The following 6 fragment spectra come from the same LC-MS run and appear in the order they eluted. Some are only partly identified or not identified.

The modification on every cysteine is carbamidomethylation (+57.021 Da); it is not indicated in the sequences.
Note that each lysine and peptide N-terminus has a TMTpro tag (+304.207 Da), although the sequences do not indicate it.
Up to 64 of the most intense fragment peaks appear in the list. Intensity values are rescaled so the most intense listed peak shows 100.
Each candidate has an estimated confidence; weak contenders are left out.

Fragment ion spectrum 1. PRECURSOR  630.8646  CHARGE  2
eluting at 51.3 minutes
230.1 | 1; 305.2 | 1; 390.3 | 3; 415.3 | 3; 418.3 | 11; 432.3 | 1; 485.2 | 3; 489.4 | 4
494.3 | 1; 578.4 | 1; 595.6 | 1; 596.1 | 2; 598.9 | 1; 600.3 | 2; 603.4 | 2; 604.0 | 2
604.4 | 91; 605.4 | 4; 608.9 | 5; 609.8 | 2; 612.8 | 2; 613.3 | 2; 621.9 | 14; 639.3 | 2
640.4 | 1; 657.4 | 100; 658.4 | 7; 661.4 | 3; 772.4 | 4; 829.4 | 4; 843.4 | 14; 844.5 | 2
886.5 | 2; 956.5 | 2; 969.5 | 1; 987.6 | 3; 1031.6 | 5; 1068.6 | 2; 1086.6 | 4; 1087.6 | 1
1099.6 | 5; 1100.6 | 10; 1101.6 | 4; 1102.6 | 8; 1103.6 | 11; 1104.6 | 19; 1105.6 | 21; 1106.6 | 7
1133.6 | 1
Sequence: LADGPAGTVR [secure]
Error: -0.9 ppm; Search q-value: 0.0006; Taxon: Streptomyces formicae
Marked peaks:
390.3 → a1
415.3 → y4-NH3
418.3 → b1
432.3 → y4
485.2 → y5-H2O
489.4 → b2
600.3 → y6
604.4 → b3
605.4 → b3 isotope
621.9 → precursor-H2O 2+
657.4 → y7
658.4 → y7 isotope
661.4 → b4
772.4 → y8
829.4 → b6
843.4 → y9
844.5 → y9 isotope
886.5 → b7
987.6 → b8
1068.6 → b9-H2O
1086.6 → b9
1087.6 → b9 isotope

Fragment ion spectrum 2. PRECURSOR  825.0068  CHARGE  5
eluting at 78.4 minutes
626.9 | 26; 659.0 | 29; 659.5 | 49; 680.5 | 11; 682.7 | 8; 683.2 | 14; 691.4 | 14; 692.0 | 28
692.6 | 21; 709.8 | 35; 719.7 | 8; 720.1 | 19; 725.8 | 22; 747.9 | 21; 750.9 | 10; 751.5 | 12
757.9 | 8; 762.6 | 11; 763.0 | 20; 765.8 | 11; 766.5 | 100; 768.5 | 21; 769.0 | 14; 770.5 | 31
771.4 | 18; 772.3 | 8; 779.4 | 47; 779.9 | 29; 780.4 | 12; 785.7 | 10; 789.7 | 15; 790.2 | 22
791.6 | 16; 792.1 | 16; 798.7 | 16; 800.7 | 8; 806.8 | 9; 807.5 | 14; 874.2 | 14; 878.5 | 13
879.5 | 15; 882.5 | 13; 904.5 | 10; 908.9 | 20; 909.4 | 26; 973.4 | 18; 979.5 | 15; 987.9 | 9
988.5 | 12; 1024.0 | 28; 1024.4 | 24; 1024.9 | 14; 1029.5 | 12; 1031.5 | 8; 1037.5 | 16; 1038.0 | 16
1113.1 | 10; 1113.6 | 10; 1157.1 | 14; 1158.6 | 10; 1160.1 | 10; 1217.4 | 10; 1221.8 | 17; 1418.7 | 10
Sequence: ALGTHPGGIHVELTGDDVTECVGGGDEIFVDDLHQR via the M+1 peak [favoured]
Marked peaks:
766.5 → b5-H2O
779.4 → y14 2+
882.5 → y7
1024.0 → y18 2+
1029.5 → y8
1037.5 → b18 2+

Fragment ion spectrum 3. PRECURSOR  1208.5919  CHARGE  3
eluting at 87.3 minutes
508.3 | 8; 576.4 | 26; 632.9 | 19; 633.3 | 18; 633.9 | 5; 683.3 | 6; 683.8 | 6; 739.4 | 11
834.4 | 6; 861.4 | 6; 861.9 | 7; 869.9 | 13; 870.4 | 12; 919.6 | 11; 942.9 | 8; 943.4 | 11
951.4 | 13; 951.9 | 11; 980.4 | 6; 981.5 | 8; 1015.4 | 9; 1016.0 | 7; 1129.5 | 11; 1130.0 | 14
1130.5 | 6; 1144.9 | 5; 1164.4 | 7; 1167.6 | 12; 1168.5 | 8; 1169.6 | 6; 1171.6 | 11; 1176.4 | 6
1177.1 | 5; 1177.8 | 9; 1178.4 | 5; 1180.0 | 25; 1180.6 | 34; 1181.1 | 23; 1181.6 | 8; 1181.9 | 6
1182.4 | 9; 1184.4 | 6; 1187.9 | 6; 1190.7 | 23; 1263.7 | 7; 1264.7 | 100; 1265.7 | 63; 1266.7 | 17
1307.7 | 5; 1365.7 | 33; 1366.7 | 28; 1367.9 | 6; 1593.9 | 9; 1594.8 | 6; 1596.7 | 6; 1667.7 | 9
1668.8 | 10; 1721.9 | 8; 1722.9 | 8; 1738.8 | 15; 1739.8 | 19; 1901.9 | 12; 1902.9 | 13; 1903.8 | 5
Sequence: ATVPFVSDADCEAAYGADLTPGEELCAGK via the M+1 peak [secure]
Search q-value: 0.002; Taxon: Streptomyces formicae
Marked peaks:
508.3 → y2
576.4 → b3
632.9 → y9 2+
683.3 → y10 2+
739.4 → y4
869.9 → b14 2+
919.6 → b6
943.4 → y15 2+
951.4 → b15 2+
980.4 → b16 2+
981.5 → y6
1015.4 → b17 2+
1130.0 → b19 2+
1167.6 → y8
1168.5 → y8 isotope
1180.6 → b20 2+
1264.7 → y9
1265.7 → y9 isotope
1307.7 → b10
1365.7 → y10
1366.7 → y10 isotope
1593.9 → y12
1594.8 → y12 isotope
1596.7 → b12
1667.7 → b13
1668.8 → b13 isotope
1721.9 → y14
1722.9 → y14 isotope
1738.8 → b14
1739.8 → b14 isotope
1901.9 → b15
1902.9 → b15 isotope

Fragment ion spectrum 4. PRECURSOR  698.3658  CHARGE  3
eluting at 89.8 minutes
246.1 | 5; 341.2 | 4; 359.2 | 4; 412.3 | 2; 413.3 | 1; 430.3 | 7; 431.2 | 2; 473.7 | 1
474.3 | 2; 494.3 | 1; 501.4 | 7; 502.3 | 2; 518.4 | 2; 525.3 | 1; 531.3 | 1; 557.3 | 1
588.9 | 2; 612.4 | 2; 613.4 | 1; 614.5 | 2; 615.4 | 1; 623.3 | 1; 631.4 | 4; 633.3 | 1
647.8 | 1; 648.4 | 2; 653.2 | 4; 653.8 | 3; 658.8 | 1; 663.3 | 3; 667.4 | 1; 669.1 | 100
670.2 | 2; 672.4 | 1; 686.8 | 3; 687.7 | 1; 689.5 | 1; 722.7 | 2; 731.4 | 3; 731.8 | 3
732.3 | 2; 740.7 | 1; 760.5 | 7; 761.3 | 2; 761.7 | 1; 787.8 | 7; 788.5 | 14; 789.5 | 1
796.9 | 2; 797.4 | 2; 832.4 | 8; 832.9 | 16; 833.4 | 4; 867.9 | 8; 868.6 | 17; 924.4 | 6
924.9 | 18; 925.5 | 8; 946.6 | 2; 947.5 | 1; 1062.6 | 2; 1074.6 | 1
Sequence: NVLEWDDESSLAALRA [probable]
Error: -0.3 ppm; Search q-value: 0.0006; Taxon: Streptomyces formicae
Marked peaks:
246.1 → y2
341.2 → y3-H2O
359.2 → y3
412.3 → y4-H2O
430.3 → y4
431.2 → y4 isotope
501.4 → y5
502.3 → y5 isotope
518.4 → b2
631.4 → b3
653.2 → b8 2+
669.1 → b15 3+
731.4 → b10-H2O 2+
760.5 → b4
788.5 → y8 or y14 2+
832.4 → b12 2+
867.9 → b13 2+
924.9 → b14 2+

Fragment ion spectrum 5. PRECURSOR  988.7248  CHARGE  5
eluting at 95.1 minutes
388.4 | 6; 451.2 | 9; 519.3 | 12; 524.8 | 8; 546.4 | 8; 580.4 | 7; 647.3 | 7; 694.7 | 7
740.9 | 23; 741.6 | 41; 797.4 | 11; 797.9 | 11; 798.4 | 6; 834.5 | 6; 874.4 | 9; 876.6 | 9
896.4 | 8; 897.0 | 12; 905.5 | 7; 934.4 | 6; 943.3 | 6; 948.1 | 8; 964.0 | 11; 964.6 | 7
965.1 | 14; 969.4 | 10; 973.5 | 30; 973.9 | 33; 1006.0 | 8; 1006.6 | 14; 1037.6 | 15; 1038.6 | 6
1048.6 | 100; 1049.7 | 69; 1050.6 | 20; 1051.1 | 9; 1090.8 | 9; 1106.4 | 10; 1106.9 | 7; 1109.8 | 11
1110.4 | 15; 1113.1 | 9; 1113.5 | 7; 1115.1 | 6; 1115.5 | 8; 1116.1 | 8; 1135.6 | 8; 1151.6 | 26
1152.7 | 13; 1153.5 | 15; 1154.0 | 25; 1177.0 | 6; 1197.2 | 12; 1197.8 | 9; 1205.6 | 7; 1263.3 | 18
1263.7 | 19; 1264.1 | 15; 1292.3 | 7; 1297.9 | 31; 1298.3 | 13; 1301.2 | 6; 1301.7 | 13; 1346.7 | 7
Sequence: DVQLNYN[Deamidated]PTGSGAGITAFLQGQTAFAGSDSALKPEEIEK via the M+1 peak [favoured]; DVQLN[Deamidated]YNPTGSGAGITAFLQGQTAFAGSDSALKPEEIEK via the M+1 peak [outside chance]; DVQLNYNPTGSGAGITAFLQGQTAFAGSDSALKPEEIEK via the M+2 peak [outside chance]; DVQLNYNPTGSGAGITAFLQ[Deamidated]GQTAFAGSDSALKPEEIEK via the M+1 peak [outside chance]
The extra dalton could be deamidation or an isotope peak.
Taxon: Streptomyces formicae
Marked peaks under the best match:
451.2 → y1
519.3 → b2
524.8 → y6 2+
580.4 → y2
647.3 → b3
740.9 → y7 2+
797.4 → y8 2+
874.4 → b5
876.6 → y10 2+
1037.6 → b6
1038.6 → b6 isotope
1048.6 → y6
1049.7 → y6 isotope
1106.4 → y26 3+
1113.1 → b19 2+
1115.1 → y15 2+
1135.6 → b7-NH3
1177.0 → b20 2+
1205.6 → b21 2+
1263.3 → y32 3+
1301.7 → y33 3+
1346.7 → b24-H2O 2+

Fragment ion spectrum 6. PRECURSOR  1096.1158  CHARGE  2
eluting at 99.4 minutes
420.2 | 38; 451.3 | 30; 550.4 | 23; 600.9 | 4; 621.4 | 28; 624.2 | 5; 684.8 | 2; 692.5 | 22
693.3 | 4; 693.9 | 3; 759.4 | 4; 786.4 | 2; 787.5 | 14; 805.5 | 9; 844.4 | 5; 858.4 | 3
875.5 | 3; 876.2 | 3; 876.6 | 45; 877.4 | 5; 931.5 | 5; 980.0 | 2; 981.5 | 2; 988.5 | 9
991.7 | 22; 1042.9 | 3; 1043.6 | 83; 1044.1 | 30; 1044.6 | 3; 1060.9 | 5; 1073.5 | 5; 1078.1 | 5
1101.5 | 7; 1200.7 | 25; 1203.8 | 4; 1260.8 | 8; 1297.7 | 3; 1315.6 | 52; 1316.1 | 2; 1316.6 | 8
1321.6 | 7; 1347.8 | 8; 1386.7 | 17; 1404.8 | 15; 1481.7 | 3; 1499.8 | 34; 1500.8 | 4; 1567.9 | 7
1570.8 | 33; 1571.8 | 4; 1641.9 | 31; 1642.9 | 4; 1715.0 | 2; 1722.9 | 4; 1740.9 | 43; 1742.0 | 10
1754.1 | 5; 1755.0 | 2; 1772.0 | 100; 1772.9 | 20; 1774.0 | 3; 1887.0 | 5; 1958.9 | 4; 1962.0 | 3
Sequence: N[Deamidated]GFYGSGLVDALAAVK [secure]
Error: -0.5 ppm; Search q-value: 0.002; Taxon: Streptomyces formicae
Marked peaks:
420.2 → b1
451.3 → y1
550.4 → y2
621.4 → y3
624.2 → b3
692.5 → y4
693.3 → y4 isotope
759.4 → a4
787.5 → b4
805.5 → y5
844.4 → b5
876.6 → y6
877.4 → y6 isotope
931.5 → b6
988.5 → b7
991.7 → y7
1101.5 → b8
1200.7 → b9
1203.8 → y9
1260.8 → y10
1297.7 → b10-H2O
1315.6 → b10
1347.8 → y11
1386.7 → b11
1404.8 → y12
1481.7 → b12-H2O
1499.8 → b12
1500.8 → b12 isotope
1567.9 → y13
1570.8 → b13
1571.8 → b13 isotope
1641.9 → b14
1642.9 → b14 isotope
1715.0 → y14
1722.9 → b15-H2O
1740.9 → b15
1742.0 → b15 isotope
1754.1 → y15-H2O
1772.0 → y15
1772.9 → y15 isotope

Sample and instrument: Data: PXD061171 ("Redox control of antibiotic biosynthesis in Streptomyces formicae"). The biological material was derived from Streptomyces formicae. Sample details: material: whole-cell biomass; medium: SFM agar; time: 5 days growth. The protease here was trypsin. Setup: Orbitrap Eclipse, CID. Expect fragment mass errors of up to 0.5 m/z.